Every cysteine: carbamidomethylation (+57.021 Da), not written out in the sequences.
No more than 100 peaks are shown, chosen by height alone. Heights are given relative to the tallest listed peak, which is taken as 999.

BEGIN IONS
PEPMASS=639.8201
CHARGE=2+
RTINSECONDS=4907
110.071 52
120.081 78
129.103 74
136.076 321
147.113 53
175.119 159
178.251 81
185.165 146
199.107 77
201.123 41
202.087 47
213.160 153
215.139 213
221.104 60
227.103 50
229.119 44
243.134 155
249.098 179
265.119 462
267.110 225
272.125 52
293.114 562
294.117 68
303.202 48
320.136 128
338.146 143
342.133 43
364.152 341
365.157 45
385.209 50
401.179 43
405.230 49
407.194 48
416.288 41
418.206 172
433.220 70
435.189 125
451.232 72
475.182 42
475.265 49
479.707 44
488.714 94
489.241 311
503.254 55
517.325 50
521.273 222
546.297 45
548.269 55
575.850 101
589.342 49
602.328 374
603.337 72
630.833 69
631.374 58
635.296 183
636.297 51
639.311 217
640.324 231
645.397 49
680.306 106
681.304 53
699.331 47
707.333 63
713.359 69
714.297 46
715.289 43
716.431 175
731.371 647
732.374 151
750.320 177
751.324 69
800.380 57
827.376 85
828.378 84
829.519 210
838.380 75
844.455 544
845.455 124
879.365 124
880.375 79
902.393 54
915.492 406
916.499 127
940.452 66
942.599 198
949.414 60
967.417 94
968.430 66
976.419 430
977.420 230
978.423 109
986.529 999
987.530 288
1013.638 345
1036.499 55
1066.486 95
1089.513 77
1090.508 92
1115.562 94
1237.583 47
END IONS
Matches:
1. YEAALEIAGGER (99%)
PTMs: none
Calculated mass: 1277.6252 Da
Precursor error: +0.4 ppm
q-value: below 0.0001
Protein's organism: Caenorhabditis elegans
Order not fixed by the main ion series: G9-E11
Interpreted peaks:
- 175.12: y1
- 418.21: y4
- 489.24: y5
- 602.33: y6
- 731.37: y7
- 844.46: y8
- 915.49: y9
- 986.53: y10
- 1115.56: y11
- 293.11: b2
- 364.15: b3
- 435.19: b4
- 548.27: b5
- 401.18: y4-NH3
- 713.36: y7-H2O
- 265.12: a2
- 407.19: a4
- 215.14: int LE-CO
- 243.13: int LE
- 272.13: int EAA
- 385.21: int EAAL
- 136.08: Y immonium
- 294.12: b2 M+1
- 365.16: b3 M+1
- 603.34: y6 M+1
- 732.37: y7 M+1
- 845.46: y8 M+1
- 916.50: y9 M+1
- 987.53: y10 M+1
Probable second peptide in the scan: EHALLAQTLGVK [z=2] - y1 147.11, b2 267.11, y3 303.20, b3 338.15, y4 416.29, b4 451.23, y6 645.40, y7 716.43, y8 829.52, y9 942.60, y10 1013.64

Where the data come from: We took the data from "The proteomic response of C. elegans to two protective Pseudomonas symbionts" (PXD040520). The sample comes from Caenorhabditis elegans. Sample conditions: material: whole body; genotype: wild type; treatment: Escherichia coli OP50 (control); time: 12 h post L4 (young adult); medium: peptone-free medium plates. Digest: trypsin. Acquisition: HCD on Orbitrap Fusion Lumos.